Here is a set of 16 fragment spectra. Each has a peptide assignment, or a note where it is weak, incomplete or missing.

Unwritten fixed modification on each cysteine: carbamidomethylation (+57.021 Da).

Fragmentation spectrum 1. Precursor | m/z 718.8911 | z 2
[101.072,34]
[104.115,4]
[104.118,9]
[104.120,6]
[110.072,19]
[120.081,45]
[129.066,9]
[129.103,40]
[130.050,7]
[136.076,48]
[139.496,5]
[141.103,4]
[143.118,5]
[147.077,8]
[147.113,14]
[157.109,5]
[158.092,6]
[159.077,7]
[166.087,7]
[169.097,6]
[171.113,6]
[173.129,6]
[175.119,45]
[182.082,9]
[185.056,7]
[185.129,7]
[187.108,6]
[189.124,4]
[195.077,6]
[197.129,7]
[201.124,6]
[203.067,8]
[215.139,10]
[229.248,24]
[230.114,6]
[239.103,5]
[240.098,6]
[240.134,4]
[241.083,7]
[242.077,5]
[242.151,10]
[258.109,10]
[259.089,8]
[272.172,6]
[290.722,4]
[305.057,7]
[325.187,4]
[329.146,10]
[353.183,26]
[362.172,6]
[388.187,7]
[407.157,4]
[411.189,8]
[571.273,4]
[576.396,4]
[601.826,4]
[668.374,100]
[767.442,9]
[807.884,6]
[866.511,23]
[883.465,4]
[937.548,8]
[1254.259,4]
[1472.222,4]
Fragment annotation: y1 +R at 175.119 | y2 +P at 272.172 | y6 at 668.374 | y7 +V at 767.442 | y8 +V at 866.511 | y9 +A at 937.548 | b5 at 571.273 | y1-18 at 157.109 | y1-17 at 158.092 | b3-18 at 353.183 | a2 at 215.139 | internal-QEA at 329.146 | imm Q at 101.072
Sequence: ELQEAVVPPTTPR (medium, 80%); else EQLEAVVPPTTPR (very low, 20%)
The order of two neighbouring residues is in doubt.

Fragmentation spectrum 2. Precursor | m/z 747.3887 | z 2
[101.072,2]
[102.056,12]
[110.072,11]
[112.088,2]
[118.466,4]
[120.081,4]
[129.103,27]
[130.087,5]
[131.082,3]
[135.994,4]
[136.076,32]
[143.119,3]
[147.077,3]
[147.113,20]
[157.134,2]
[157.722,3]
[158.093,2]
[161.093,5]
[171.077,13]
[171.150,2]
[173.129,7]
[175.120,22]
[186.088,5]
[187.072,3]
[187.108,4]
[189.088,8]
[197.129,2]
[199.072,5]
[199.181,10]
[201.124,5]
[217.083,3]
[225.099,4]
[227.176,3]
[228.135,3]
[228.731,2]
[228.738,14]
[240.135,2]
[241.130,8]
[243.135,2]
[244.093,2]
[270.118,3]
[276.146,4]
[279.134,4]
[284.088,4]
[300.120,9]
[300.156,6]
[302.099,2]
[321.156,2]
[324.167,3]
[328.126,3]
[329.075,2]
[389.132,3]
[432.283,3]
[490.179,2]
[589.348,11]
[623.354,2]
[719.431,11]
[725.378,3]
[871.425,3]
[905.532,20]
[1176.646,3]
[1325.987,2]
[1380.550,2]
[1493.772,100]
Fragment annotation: y1 +K at 147.113 | y4 +SVV at 432.283 | y7 +TSV at 719.431 | y9 +SV at 905.532 | y12 +GDV at 1176.646 | b2 +TS at 189.088 | b5 +EGD at 490.179 | y1-18 at 129.103 | y1-17 at 130.087 | b2-18 at 171.077 | b3-18 at 300.120 | a2 at 161.093 | precursor at 1493.772 | internal-EGD-18 at 284.088 | internal-EGD at 302.099 | internal-SEGD at 389.132 | imm E at 102.056
Sequence: TSEGDVSVTSVSVVK (high, 99%)
Modifications: none
Share of listed intensity explained: 51%
From protein: RecQ-like DNA helicase BLM (Blm, O88700)
Protein's organism: Mus musculus
Order taken from the database: T1-S2, G4-D5, S7-V8, T9-V11, S12-V14

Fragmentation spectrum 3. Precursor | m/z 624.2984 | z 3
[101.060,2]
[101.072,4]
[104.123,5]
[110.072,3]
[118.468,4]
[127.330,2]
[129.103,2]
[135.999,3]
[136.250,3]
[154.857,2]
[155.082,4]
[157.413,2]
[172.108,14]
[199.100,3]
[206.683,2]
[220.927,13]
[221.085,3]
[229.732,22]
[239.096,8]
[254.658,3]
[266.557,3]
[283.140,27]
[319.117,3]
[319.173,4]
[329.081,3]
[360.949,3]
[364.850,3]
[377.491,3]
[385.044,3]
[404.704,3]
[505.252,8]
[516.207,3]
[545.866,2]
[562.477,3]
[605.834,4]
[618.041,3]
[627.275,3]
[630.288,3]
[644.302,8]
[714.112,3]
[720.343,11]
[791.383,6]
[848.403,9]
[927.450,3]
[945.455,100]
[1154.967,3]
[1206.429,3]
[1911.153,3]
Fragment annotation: y3 +GSR at 319.173 | y4 +W at 505.252 | y6 +SQ at 720.343 | y7 +A at 791.383 | y8 +G at 848.403 | y9 +P at 945.455 | b6 at 644.302 | y9-18 at 927.450 | b6-17 at 627.275 | internal-PG at 155.082 | internal-PGQ at 283.140 | imm Q at 101.072
Sequence: DSKNQAPGQPGASQWGSR (fairly high, 90%)
Modifications: none
Share of listed intensity explained: 56%
From protein: DAZ-associated protein 1 (Dazap1, Q9JII5)
Protein's organism: Mus musculus
Order taken from the database: D1-A6, P7-Q9, S13-Q14, G16-R18

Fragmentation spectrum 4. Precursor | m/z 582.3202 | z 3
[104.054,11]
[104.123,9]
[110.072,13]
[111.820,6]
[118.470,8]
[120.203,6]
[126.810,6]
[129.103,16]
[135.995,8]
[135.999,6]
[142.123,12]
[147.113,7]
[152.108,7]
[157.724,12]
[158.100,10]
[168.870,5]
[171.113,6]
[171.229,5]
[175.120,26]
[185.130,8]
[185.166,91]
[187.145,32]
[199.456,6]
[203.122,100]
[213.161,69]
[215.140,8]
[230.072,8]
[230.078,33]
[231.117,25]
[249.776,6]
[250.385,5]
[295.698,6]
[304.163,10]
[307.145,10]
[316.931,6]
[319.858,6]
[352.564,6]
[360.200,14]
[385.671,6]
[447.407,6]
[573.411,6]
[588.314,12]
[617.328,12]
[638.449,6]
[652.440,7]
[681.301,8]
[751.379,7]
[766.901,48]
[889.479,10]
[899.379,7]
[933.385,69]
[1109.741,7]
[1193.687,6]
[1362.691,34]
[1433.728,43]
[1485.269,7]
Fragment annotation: y1 +R at 175.120 | y2 +E at 304.163 | y7 at 889.479 | y10^2 +SEK at 617.328 | y11 +E at 1362.691 | y12 +A at 1433.728 | y13^2 +V at 766.901 | b2 +LV at 213.161 | a2 at 185.166
Sequence: LVVAESEKSQKLEER (high, 99%)
Modifications: none
Share of listed intensity explained: 37%
From protein: Nuclear mitotic apparatus protein 1 (Numa1, E9Q7G0)
Protein's organism: Mus musculus
Order taken from the database: L1-V2, S6-K8, S9-E13

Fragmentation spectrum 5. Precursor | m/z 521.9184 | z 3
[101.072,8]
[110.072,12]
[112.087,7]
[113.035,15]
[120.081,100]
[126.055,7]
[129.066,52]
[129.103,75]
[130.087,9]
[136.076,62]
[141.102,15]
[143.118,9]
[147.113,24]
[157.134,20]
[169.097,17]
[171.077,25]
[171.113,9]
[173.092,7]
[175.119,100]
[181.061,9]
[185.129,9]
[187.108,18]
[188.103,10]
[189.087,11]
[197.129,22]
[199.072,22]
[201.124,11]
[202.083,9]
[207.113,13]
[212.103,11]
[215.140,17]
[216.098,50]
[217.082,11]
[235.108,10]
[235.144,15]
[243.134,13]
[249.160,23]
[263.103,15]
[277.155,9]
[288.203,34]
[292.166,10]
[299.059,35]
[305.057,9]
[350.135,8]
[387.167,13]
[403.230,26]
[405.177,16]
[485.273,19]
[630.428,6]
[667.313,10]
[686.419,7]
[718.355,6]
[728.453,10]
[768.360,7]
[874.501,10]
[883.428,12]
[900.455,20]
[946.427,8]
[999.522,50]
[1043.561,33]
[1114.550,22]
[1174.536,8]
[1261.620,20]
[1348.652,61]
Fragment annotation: y1 +R at 175.119 | y3 +LD at 403.230 | y7 at 900.455 | y8 +V at 999.522 | y9 +D at 1114.550 | y10 +F at 1261.620 | y11 +S at 1348.652 | b2 +TN at 216.098 | y7-17 at 883.428 | b2-17 at 199.072 | a2 at 188.103 | internal-SFD at 350.135 | imm R-17 at 112.087 | imm F at 120.081
Sequence: TNSFDVPREDLDR (high, 99%)
Modifications: none
Share of listed intensity explained: 38%
From protein: Homeobox protein Rhox5 (Rhox5, P52651)
Protein's organism: Mus musculus
Order taken from the database: T1-N2, P7-D10, L11-D12

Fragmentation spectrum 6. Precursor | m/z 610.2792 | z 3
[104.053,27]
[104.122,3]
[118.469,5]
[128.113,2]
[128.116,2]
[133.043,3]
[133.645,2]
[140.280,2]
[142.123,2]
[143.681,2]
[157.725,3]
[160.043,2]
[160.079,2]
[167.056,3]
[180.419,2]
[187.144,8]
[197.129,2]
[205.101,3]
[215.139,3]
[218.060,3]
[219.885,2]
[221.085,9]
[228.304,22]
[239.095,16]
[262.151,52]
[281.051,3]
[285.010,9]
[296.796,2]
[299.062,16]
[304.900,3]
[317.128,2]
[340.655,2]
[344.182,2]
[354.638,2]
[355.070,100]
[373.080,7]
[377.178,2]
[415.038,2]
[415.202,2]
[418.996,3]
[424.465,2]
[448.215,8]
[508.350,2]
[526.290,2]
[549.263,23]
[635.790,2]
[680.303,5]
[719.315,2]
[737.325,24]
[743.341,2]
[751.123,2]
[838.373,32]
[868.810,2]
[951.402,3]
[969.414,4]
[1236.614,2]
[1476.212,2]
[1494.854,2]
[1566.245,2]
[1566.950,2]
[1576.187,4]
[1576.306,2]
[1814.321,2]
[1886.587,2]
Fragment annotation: y2 +SR at 262.151 | y3 +D at 377.178 | y4 +A at 448.215 | y5 +T at 549.263 | y6 +M at 680.303 | y6^2 at 340.655 | y7 +G at 737.325 | y8 +T at 838.373 | y9 +M at 969.414 | b2 +IT at 215.139 | b3 +E at 344.182 | y7-18 at 719.315 | y9-18 at 951.402 | b2-18 at 197.129 | b5-18 at 526.290 | a2 at 187.144 | internal-GC at 218.060 | internal-GCV at 317.128 | imm M at 104.053 | imm C(cam) at 133.043
Sequence: ITESIGCVMTGMTADSR (high, 99%)
Modifications: only the fixed ones
Share of listed intensity explained: 45%
From protein: Proteasome subunit alpha type-6 (Psma6, Q9QUM9)
Protein's organism: Mus musculus
Order taken from the database: I1-T2, S4-V8, S16-R17

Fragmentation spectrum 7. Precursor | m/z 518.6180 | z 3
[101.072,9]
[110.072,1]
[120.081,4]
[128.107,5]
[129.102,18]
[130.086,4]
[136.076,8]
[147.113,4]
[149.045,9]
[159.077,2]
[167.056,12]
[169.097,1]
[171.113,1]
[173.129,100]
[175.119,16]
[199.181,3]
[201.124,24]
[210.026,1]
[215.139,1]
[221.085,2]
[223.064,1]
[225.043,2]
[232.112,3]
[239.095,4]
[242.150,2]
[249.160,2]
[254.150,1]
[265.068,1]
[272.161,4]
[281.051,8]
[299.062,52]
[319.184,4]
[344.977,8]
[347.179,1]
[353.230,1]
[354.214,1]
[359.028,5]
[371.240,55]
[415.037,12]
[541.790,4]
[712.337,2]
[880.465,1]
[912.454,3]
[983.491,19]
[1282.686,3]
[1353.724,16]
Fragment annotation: y1 +R at 175.119 | y3 +PV at 371.240 | y10^2 at 541.790 | y12 +SL at 1282.686 | y13 +A at 1353.724 | b2 +TV at 201.124 | b3 +A at 272.161 | y3-18 at 353.230 | y3-17 at 354.214 | y8-17 at 880.465 | b3-18 at 254.150 | a2 at 173.129 | internal-AS at 159.077 | internal-VA at 171.113 | imm Q at 101.072
Sequence: TVASLGQGTRPDPVR (fairly high, 90%)
Modifications: none
Share of listed intensity explained: 54%
From protein: Probable ATP-dependent RNA helicase DDX10 (Ddx10, Q80Y44)
Protein's organism: Mus musculus
Order taken from the database: T1-V2, S4-L5, G6-D12, P13-V14

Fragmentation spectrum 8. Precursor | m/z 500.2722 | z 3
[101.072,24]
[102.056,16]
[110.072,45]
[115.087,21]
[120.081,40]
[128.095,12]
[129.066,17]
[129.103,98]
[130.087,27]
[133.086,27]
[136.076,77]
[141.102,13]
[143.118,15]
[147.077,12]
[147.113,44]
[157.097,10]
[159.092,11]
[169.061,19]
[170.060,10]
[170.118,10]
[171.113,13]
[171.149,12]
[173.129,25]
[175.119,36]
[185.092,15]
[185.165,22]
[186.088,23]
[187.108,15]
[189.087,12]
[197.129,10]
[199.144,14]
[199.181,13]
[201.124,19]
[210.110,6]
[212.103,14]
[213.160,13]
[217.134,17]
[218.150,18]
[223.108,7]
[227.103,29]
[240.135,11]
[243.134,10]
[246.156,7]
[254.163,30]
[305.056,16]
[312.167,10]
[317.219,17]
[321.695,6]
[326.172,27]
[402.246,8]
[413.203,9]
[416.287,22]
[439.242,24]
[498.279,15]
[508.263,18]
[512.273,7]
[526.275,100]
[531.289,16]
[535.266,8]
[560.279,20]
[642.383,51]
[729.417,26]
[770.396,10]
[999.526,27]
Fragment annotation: y1 +K at 147.113 | y2 +A at 218.150 | y3 +V at 317.219 | y4 +V at 416.287 | y6 +PE at 642.383 | y6^2 at 321.695 | y7 +S at 729.417 | b2 +RP at 254.163 | b4 +GQ at 439.242 | b5 +S at 526.275 | b6^2 +P at 312.167 | b7 +F at 770.396 | y1-18 at 129.103 | y1-17 at 130.087 | y2-17 at 201.124 | b5-18 at 508.263 | a5 at 498.279 | internal-PEV at 326.172 | internal-SPEV at 413.203 | imm Q at 101.072 | imm E at 102.056 | imm F at 120.081
Sequence: RPGQSPFSPEVVAK (high, 99%)
Modifications: none
Share of listed intensity explained: 47%
From protein: tRNA pseudouridine synthase-like 1 (Pusl1, A2ADA5)
Protein's organism: Mus musculus
Order taken from the database: R1-P2, G3-Q4, P9-E10

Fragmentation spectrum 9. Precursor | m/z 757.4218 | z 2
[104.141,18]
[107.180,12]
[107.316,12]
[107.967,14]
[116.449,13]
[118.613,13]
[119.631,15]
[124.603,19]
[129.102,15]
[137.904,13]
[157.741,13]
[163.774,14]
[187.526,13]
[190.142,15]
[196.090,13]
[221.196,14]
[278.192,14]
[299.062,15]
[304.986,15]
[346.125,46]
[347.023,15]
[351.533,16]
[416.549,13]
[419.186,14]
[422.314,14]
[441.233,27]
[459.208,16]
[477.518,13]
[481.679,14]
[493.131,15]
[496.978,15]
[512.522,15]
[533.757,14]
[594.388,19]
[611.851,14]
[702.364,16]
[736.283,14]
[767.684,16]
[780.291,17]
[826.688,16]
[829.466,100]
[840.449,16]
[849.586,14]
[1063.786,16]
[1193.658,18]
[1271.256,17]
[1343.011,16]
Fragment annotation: y7 at 829.466 | b3 +SEE at 346.125 | b4 +I at 459.208 | y1-18 at 129.102
Sequence: SEEILIPTEIIEK (fairly high, 90%)
Modifications: none
Share of listed intensity explained: 21%
From protein: C3H1-type domain-containing protein (Zc3h7a, Q3UBH9)
Protein's organism: Mus musculus
Order taken from the database: S1-E3, P7-K13

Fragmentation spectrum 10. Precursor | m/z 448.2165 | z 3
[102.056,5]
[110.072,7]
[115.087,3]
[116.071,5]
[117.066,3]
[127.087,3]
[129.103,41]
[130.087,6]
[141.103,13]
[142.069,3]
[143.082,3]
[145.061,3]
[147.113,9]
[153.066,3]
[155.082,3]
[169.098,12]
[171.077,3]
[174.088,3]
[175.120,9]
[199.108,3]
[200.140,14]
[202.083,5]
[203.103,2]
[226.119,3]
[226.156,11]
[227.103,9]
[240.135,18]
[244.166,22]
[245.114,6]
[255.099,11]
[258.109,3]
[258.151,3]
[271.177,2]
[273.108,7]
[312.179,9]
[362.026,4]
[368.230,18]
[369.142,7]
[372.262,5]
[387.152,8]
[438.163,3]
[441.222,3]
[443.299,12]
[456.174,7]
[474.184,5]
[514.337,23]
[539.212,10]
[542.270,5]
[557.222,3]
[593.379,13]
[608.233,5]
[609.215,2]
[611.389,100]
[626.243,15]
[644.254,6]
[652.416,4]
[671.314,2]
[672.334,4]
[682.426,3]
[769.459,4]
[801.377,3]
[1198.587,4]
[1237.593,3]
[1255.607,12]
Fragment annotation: y1 +R at 175.120 | y2 +H at 312.179 | y3 +E at 441.222 | y4 +T at 542.270 | y5 +E at 671.314 | y9 at 1198.587 | y10 +G at 1255.607 | b2 +SG at 145.061 | b6 at 672.334 | b7 +E at 801.377 | y10-18 at 1237.593 | a2 at 117.066 | imm E at 102.056 | imm H at 110.072
Sequence: SGERLEETEHR (fairly high, 90%)
Modifications: none
Share of listed intensity explained: 13%
From protein: Probable ATP-dependent RNA helicase DDX10 (Ddx10, Q80Y44)
Protein's organism: Mus musculus
Order taken from the database: E3-E6

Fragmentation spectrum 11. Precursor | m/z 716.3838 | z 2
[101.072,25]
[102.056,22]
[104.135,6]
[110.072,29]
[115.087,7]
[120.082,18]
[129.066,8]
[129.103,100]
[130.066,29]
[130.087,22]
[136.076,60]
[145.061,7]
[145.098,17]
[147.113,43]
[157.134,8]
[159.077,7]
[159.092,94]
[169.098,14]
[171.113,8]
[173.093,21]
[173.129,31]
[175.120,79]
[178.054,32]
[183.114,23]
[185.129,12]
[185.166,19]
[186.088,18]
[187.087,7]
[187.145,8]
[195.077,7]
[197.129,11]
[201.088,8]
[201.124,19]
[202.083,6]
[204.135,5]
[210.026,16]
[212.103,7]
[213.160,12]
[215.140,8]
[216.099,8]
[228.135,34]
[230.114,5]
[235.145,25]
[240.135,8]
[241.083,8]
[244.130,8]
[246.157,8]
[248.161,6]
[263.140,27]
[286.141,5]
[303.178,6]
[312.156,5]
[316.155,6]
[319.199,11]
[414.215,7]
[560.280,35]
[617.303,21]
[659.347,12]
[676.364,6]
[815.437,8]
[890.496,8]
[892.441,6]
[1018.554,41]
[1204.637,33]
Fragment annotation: y1 +K at 147.113 | y2 +T at 248.161 | y3 +A at 319.199 | y6 +NKD at 676.364 | y8 +TL at 890.496 | y10 +GA at 1018.554 | y11 +W at 1204.637 | b2 +GA at 129.066 | b3 +V at 228.135 | b4 +W at 414.215 | y1-18 at 129.103 | y1-17 at 130.087 | a2 at 101.072 | internal-GAT-18 at 212.103 | internal-GAT at 230.114 | imm W at 159.092
Sequence: GAVWGATLNKDATK (high, 99%)
Modifications: none
Share of listed intensity explained: 37%
From protein: Serine-threonine kinase receptor-associated protein (Strap, Q9Z1Z2)
Protein's organism: Mus musculus
Order taken from the database: G1-A2, G5-A6, T7-L8, N9-D11

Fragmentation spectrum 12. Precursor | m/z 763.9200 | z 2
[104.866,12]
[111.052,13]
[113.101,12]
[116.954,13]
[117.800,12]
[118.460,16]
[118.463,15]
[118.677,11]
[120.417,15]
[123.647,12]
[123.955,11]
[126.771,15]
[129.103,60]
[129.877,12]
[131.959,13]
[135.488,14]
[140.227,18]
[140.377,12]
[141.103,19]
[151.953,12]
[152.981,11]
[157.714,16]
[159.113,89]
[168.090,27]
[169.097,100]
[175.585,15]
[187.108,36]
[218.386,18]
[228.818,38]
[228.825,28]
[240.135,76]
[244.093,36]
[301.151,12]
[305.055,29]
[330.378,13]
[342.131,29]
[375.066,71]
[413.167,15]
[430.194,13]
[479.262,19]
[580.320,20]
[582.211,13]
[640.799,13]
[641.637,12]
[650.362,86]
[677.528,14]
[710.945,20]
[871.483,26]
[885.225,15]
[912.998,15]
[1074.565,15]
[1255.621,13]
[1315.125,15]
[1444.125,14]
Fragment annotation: y5 at 580.320 | y7 +YK at 871.483 | b2 +SV at 187.108 | b3 +N at 301.151 | b4 +E at 430.194 | y1-18 at 129.103 | b2-18 at 169.097 | b4-17 at 413.167 | a2 at 159.113
Sequence: SVNELIYKRGYGK (fairly high, 90%)
Modifications: none
Share of listed intensity explained: 29%
From protein: Large ribosomal subunit protein uL30 (Rpl7, P14148)
Protein's organism: Mus musculus
Order taken from the database: S1-V2, Y7-K8, R9-K13

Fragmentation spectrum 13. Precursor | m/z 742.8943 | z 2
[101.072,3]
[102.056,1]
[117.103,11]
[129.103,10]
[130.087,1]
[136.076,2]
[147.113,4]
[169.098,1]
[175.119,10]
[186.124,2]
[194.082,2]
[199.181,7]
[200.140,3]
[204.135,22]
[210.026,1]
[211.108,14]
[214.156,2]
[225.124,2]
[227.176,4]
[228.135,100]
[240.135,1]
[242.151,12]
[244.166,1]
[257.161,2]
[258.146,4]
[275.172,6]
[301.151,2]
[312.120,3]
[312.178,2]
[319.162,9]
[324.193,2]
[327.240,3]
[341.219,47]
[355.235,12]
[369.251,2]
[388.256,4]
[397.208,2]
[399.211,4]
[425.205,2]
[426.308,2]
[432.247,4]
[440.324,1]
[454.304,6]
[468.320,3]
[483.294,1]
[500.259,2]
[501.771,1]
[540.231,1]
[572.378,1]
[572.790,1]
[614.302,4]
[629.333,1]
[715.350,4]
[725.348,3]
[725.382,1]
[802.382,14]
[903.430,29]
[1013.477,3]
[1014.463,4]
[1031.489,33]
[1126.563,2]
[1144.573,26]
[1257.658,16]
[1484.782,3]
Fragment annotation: y1 +R at 175.119 | y2 +H at 312.178 | y3 +S at 399.211 | y4 +T at 500.259 | y5 +N at 614.302 | y6 +T at 715.350 | y7 +S at 802.382 | y8 +T at 903.430 | y9 +Q at 1031.489 | y10 +I at 1144.573 | y10^2 at 572.790 | y11 +I at 1257.658 | y11^2 at 629.333 | b2 +VQ at 228.135 | b3 +I at 341.219 | b4 +I at 454.304 | y9-18 at 1013.477 | y9-17 at 1014.463 | y10-18 at 1126.563 | b2-17 at 211.108 | b3-17 at 324.193 | a2 at 200.140 | a4 at 426.308 | precursor at 1484.782 | internal-II-28 at 199.181 | internal-QI-28 at 214.156 | internal-II at 227.176 | internal-QI at 242.151 | internal-QII at 355.235 | internal-QIIQ at 483.294 | imm Q at 101.072
Sequence: VQIIQTSTNTSHR (high, 99%)
Modifications: none
Share of listed intensity explained: 76%
Order taken from the database: V1-Q2

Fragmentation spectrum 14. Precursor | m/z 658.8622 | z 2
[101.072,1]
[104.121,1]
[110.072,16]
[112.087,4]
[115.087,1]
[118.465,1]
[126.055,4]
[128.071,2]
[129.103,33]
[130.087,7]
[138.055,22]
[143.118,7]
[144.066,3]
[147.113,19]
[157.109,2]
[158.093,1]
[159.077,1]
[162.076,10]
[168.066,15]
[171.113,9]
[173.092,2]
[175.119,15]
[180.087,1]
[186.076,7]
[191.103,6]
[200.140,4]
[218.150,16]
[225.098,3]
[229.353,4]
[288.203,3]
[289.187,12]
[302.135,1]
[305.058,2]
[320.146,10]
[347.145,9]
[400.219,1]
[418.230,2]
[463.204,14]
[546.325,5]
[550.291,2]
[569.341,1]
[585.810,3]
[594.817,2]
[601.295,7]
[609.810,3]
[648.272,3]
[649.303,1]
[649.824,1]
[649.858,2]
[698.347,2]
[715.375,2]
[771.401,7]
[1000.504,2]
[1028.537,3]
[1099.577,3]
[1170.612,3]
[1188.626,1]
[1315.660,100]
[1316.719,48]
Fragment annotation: y1 +K at 147.113 | y2 +A at 218.150 | y3 +A at 289.187 | y4 +E at 418.230 | y5 +K at 546.325 | b2 +VA at 171.113 | b7 at 771.401 | b9 +KE at 1028.537 | b10 +A at 1099.577 | b10^2 at 550.291 | b11 +A at 1170.612 | b11^2 at 585.810 | y1-18 at 129.103 | y1-17 at 130.087 | y2-18 at 200.140 | y4-18 at 400.219 | a2 at 143.118 | precursor-18^2 at 649.858 | precursor at 1316.719 | imm R-17 at 112.087
Sequence: VALSREDKEAAK (high, 99%)
Modifications: none
Share of listed intensity explained: 40%
From protein: Multiple myeloma tumor-associated protein 2 homolog (Mmtag2, Q99LX5)
Protein's organism: Mus musculus
Order taken from the database: V1-A2, L3-D7

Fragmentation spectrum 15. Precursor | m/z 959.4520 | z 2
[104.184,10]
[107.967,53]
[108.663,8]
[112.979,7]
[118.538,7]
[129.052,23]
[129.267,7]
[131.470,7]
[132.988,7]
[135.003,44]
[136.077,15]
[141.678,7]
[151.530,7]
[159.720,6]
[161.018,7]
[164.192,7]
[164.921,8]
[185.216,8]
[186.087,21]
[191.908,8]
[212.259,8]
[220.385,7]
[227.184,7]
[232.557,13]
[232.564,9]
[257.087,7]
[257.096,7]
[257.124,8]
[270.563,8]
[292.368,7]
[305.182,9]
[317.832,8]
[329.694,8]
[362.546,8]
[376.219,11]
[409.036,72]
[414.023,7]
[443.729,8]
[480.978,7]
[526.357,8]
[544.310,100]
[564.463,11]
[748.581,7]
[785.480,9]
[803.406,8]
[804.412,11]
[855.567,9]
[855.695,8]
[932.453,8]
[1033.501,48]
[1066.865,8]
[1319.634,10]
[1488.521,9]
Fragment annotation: y3 +TGK at 305.182 | y4 +A at 376.219 | y6 +PA at 544.310 | y9 +GAM at 803.406 | y10 +E at 932.453 | y11 +T at 1033.501 | b2 +NA at 186.087 | b3 +A at 257.124
Sequence: NAASQQDAVTEGAMPAATGK (fairly high, 90%)
Modifications: none
Share of listed intensity explained: 29%
From protein: Myb-binding protein 1A (Mybbp1a, Q7TPV4)
Protein's organism: Mus musculus
Order taken from the database: N1-A2, S4-V9, G12-M14, P15-A16, T18-K20

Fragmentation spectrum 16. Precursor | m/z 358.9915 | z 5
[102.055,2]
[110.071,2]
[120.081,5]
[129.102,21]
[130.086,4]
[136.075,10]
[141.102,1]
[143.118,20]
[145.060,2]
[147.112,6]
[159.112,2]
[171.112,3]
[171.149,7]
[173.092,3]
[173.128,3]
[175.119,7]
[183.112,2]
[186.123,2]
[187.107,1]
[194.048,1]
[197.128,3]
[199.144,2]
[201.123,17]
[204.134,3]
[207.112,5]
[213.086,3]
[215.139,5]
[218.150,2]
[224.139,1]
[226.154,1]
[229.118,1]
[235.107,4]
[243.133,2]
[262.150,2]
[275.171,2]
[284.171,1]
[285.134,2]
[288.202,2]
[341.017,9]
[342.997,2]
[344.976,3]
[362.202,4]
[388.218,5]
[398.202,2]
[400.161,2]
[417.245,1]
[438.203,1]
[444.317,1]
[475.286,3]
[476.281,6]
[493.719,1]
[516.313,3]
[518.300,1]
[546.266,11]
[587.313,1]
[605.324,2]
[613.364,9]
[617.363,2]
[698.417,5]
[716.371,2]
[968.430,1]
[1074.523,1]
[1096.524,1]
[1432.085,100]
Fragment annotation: y1 +R at 175.119 | y7 at 968.430 | y8 +K at 1096.524 | b2 +GK at 186.123 | b4 +PD at 398.202 | b8^3 at 275.171 | imm E at 102.055 | imm Y at 136.075
Sequence: GKPDVVVKEDEEYKR (medium, 75%)

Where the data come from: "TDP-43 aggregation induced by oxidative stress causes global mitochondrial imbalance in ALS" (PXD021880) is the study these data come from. Sample species: Mus musculus. Proteolysis was carried out with trypsin. Analysis was carried out on Q Exactive HF. Multiply charged fragments may be listed at their singly charged m/z, since the data were charge-deconvoluted.